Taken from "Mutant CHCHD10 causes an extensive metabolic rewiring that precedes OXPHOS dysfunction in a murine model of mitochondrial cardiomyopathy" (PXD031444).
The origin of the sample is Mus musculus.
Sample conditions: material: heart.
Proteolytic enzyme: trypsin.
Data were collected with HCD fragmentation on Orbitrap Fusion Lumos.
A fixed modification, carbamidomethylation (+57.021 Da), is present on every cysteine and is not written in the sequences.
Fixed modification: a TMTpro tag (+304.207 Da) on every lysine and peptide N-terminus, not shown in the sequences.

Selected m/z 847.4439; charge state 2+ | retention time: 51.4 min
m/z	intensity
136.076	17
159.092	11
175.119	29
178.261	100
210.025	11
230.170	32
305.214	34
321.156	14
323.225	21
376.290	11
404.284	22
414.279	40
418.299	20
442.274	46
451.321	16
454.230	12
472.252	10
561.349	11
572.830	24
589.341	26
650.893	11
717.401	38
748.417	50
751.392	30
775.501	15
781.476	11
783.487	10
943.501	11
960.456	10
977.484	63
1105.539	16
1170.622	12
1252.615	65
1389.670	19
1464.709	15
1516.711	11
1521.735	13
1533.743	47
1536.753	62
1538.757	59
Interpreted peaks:
imm Y	136.076
imm W	159.092
y1	175.119
intact tag	305.214
y2-17	321.156
a1	414.279
b1	442.274
int(QPEV)	454.230
b5^2+	472.252
a2	561.349
b2	589.341
b3	717.401
y5	751.392
b5	943.501
y7-17	960.456
y7	977.484
y8	1105.539
b7	1170.622
y9	1252.615
Peptide matches: {"HFQPEVQWYR": 0.99}
Modified residues: only the fixed ones | Chemical formula: C74[13C]7H113N19[15N]2O19 | Share of listed intensity explained: 46% | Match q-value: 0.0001 | Protein: Myomesin-1 (Myom1, Q62234) | Measured neutral mass: 1692.873 Da